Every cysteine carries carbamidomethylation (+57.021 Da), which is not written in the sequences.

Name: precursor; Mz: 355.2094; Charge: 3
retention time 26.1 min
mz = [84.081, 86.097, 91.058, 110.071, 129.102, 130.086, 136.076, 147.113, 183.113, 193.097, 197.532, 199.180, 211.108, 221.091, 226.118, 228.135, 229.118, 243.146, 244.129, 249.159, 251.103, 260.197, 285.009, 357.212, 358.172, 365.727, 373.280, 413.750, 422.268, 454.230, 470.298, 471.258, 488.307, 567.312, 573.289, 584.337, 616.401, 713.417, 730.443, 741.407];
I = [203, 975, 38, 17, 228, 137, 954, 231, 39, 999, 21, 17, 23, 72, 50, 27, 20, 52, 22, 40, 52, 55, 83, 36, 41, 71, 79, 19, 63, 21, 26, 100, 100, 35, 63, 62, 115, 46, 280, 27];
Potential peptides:
  GYINKDLLK 99%
Modifications: none
Monoisotopic mass: 1062.6073 Da
Share of listed intensity explained: 89%
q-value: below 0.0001
Measured neutral mass: 1062.606 Da
Assigned peaks:
147.113: y1
260.197: y2
373.280: y3
488.307: y4
616.401: y5
730.443: y6
365.727: y6(2+)
422.268: y7(2+)
221.091: b2
129.102: y1-H2O
130.086: y1-NH3
470.298: y4-H2O
713.417: y6-NH3
357.212: y6-NH3(2+)
413.750: y7-NH3(2+)
193.097: a2
228.135: int(IN)
229.118: int(DL)
243.146: int(NK)
244.129: int(KD)
358.172: int(NKD)
471.258: int(INKD)
84.081: immonium K-NH3
86.097: immonium L/I
136.076: immonium Y

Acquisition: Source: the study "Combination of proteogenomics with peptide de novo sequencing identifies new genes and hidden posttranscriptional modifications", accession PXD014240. The sample comes from Sordaria macrospora. Sample conditions: strain: R19027 (wild type); genotype: wild type; genome: PRJNA391581; material: mycelium; time: 7 days; medium: BMM liquid medium; method: trypsin digestion, pH 8. The enzyme used for digestion was trypsin.